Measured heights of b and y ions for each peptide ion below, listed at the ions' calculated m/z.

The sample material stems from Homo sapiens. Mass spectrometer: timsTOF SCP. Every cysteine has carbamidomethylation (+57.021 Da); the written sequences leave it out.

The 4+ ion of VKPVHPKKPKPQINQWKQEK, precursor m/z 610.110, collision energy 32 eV
  537.291;999 y(8)²⁺
  826.468;973 y(13)²⁺
  762.420;887 y(12)²⁺
  682.930;861 b(12)²⁺
  649.846;818 y(10)²⁺
  718.388;732 y(5)
  1105.631;655 y(18)²⁺
  846.447;629 y(6)
  532.309;482 y(4)
  939.041;465 y(15)²⁺
  890.515;456 y(14)²⁺
  561.351;319 b(5)
  1298.685;301 y(10)
  960.490;181 y(7)

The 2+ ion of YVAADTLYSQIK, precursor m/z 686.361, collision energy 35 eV
  520.240;999 b(5)
  334.176;720 b(3)
  734.372;720 b(7)
  263.139;707 b(2)
  751.435;612 y(6)
  967.509;584 y(8)
  1109.584;564 y(10)
  405.213;517 b(4)
  475.287;469 y(4)
  638.351;449 y(5)
  388.255;408 y(3)
  852.483;394 y(7)
  1038.547;374 y(9)
  1208.652;340 y(11)

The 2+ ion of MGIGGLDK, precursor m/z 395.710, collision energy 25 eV
  489.267;999 y(5)
  262.140;606 y(2)
  659.372;510 y(7)
  602.351;436 y(6)
  432.245;313 y(4)
  644.307;218 b(7)